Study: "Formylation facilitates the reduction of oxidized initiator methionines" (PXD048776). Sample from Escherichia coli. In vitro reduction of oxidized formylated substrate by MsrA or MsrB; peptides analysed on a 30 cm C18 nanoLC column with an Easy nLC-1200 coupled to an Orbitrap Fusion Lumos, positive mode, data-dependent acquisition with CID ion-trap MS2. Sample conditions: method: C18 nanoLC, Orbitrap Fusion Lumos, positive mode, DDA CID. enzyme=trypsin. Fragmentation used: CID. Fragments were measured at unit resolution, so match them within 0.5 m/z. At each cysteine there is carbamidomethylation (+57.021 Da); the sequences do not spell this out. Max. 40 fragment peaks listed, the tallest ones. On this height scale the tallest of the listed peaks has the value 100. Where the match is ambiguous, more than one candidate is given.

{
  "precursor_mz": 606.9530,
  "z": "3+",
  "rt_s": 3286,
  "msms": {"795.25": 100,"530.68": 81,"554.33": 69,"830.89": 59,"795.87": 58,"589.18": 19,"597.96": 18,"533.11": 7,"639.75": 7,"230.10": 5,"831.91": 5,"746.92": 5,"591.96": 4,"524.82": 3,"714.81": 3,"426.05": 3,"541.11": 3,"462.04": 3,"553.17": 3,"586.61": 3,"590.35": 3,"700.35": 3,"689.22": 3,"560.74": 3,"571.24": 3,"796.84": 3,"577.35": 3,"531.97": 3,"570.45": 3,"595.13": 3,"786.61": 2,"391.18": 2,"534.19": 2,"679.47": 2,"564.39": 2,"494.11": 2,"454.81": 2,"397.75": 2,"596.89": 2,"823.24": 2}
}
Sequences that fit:
* SAAPDVYHLANM[Oxidation]AAESR	confident, 99%
PTMs: oxidation on M12
Error: +0.3 ppm
Bond coverage: 8 of 16
From protein: Isoaspartyl dipeptidase (iadA, P39377)
Position in protein: 170-186
Precursor neutral mass: 1817.837 Da
Fragment annotation: 230.10 [b3], 391.18 [y3], 462.04 [y4], 530.68 [y14^3+], 533.11 [y5], 534.19 [y5 isotope], 541.11 [b6], 554.33 [y15^3+], 639.75 [y11^2+], 689.22 [y12^2+], 714.81 [b14^2+], 746.92 [y13^2+], 795.25 [y14^2+], 830.89 [y15^2+]